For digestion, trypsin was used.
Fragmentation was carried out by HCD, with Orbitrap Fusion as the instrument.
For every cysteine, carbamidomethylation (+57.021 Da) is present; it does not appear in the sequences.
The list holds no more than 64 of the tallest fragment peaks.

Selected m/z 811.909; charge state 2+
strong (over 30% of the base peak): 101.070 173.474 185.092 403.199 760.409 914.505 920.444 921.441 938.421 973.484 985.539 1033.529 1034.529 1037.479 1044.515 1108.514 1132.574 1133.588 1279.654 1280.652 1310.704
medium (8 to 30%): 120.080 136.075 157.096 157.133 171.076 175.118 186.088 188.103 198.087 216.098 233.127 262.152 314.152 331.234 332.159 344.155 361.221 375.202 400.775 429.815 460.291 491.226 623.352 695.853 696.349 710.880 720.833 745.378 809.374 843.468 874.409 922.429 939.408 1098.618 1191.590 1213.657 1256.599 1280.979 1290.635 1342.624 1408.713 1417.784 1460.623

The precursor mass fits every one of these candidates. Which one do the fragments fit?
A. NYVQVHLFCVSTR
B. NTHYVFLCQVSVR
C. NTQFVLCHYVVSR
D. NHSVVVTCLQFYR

Answer C: NTQFVLCHYVVSR. Matched b and y ions per candidate: 1 for A, 4 for B, 13 for C and 1 for D.

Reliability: 0.99
What each peak is:
ion	m/z
y7+ isotope	921.441
y7+	920.444
y8+	1033.529
immonium Q	101.070
y10+	1279.654
y6+	760.409
y9+	1132.574
y5+	623.352
b3+	344.155
y1+	175.118
y11-NH3++ isotope	696.349
b4+	491.226
b2+	216.098
a2+	188.103
immonium F	120.080
y3+	361.221
y4+	460.291
int(QFV)	375.202
y11-NH3++	695.853
immonium Y	136.075
y2+	262.152
b2-H2O+	198.087